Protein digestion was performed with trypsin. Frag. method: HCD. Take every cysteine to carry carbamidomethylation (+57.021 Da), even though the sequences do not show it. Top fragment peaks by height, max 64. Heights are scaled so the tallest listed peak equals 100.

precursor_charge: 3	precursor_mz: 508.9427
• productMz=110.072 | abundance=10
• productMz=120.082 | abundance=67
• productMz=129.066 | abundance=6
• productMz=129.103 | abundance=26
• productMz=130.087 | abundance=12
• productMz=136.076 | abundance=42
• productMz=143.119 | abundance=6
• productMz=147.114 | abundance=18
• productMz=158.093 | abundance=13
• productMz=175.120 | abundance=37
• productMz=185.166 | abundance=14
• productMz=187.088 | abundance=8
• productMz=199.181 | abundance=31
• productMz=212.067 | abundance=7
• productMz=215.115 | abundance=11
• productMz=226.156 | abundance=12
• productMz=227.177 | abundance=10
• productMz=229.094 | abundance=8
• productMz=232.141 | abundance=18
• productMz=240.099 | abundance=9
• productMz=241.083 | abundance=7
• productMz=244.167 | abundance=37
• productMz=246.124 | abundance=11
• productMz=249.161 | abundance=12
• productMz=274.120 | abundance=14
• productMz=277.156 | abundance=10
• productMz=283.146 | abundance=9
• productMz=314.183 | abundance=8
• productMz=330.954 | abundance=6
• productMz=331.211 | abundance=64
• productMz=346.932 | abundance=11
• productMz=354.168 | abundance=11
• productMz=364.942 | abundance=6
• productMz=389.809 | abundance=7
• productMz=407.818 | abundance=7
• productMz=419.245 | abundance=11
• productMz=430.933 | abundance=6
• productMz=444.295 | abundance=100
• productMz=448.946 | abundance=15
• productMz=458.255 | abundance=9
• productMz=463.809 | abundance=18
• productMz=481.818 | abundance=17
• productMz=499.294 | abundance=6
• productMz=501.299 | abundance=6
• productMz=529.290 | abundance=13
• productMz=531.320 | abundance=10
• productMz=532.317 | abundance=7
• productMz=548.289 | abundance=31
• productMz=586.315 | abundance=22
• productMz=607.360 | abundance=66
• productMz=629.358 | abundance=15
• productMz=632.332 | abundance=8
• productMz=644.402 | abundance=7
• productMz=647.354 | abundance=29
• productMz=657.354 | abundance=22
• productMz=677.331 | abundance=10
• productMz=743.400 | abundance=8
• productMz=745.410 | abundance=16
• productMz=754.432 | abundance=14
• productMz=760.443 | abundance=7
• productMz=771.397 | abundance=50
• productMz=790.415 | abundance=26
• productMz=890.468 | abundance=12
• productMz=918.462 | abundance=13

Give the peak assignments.
y1 +R = 175.12 | y2 +G = 232.14 | y3 +V = 331.21 | y4 +I = 444.30 | y5 +Y = 607.36 | y6 +F = 754.43 | b4 = 458.26 | b5 +A = 529.29 | b6 +G = 586.32 | b7 +A = 657.35 | b8 +N = 771.40 | b9 +F = 918.46 | y1-NH3 = 158.09 | y2-NH3 = 215.12 | y3-NH3 = 314.18 | a5 = 501.30 | a7 = 629.36 | a8 = 743.40 | a9 = 890.47 | internal-AG = 129.07 | internal-YI-CO = 249.16 | internal-YI = 277.16 | F immonium = 120.08 | Y immonium = 136.08

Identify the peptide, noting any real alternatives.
{"ARMVAGANFYIVGR": 0.99}

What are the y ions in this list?
y1, y2, y3, y4, y5 and y6.

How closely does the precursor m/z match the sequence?
Theoretical m/z = 508.9416, thus error = +2.1 ppm.

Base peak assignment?
m/z: 444.295 | Ion: y4 | Description: the last 4 residues (IVGR), charge 1+

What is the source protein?
Bifunctional 3'-phosphoadenosine 5'-phosphosulfate synthase 1 (PAPSS1, O43252), residues 509 to 522.